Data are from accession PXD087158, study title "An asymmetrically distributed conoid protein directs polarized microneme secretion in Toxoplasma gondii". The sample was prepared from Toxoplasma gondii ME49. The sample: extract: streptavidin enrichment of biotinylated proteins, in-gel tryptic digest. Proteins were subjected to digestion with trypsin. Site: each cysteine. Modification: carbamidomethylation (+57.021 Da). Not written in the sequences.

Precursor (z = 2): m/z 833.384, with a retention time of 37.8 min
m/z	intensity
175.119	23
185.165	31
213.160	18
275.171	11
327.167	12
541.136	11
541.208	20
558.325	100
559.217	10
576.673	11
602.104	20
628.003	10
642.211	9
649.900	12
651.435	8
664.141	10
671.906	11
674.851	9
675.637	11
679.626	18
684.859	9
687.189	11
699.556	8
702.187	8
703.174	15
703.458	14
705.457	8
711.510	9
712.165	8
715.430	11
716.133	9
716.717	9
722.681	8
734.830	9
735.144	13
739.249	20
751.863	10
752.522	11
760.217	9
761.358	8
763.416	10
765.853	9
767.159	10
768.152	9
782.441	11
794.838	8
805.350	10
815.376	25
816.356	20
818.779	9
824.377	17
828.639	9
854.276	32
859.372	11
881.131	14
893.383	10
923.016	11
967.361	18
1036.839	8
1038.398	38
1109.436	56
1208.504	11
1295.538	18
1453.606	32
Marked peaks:
* 175.119 = y(1) +R
* 739.249 = y(5)
* 854.276 = y(6) +D
* 967.361 = y(7) +I
* 1038.398 = y(8) +A
* 1109.436 = y(9) +A
* 1208.504 = y(10) +V
* 1295.538 = y(11) +S
* 1453.606 = y(13) +GT
* 213.160 = b(2) +IV
* 185.165 = a(2)
* 824.377 = precursor-18^2
Interpretation: IVGTSVAAIDCCEDR
Confidence: high, 99%
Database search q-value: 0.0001
From protein: Carbamoylphosphate synthetase (TGME49_215260, S8EZC1)
Protein positions: 1228-1242
Precursor neutral mass: 1664.753 Da
Order not shown by the fragments: I1-V2, G3-T4, C11-D14